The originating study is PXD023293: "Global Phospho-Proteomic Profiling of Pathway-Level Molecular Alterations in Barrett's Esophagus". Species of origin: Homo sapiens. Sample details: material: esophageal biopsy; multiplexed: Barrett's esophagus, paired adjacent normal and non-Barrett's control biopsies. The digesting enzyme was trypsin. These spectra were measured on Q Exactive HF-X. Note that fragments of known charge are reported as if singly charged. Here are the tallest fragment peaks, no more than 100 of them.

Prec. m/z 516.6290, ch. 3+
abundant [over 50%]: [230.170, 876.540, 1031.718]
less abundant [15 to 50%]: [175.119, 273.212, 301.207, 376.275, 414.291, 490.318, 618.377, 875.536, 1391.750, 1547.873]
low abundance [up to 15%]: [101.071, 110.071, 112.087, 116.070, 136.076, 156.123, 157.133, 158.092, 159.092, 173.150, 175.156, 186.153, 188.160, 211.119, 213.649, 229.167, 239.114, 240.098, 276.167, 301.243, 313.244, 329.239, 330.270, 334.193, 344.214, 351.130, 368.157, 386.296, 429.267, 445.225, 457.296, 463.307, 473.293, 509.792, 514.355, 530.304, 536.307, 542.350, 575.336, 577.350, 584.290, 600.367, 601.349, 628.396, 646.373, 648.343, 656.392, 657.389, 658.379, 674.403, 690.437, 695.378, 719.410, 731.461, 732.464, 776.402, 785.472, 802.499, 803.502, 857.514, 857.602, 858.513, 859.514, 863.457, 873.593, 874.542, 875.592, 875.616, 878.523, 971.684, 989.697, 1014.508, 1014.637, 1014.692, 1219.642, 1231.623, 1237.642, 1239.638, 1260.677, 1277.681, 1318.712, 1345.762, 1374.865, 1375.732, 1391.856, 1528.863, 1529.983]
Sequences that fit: {"[TMT6plex]-VC[Carbamidomethyl]K[TMT6plex]GDQGGLR": "very likely"}
Theoretical neutral mass: 1546.8655 Da; Precursor error: -0.2 ppm; Matched intensity: 22%; Bonds covered: 4 of 9; From protein: Semaphorin-4D (SEMA4D, Q92854); Location: 256-265; Neutral mass: 1546.865 Da; Order not shown by the fragments: C2-D5, Q6-G8
Explained peaks: 101.071 imm Q; 112.087 imm R-NH3; 158.092 y1-NH3; 175.119 y1; 230.170 intact tag; 301.243 a1; 329.239 b1; 509.792 b5^2; 530.304 y5; 1219.642 y9; 1260.677 b8; 1547.873 precursor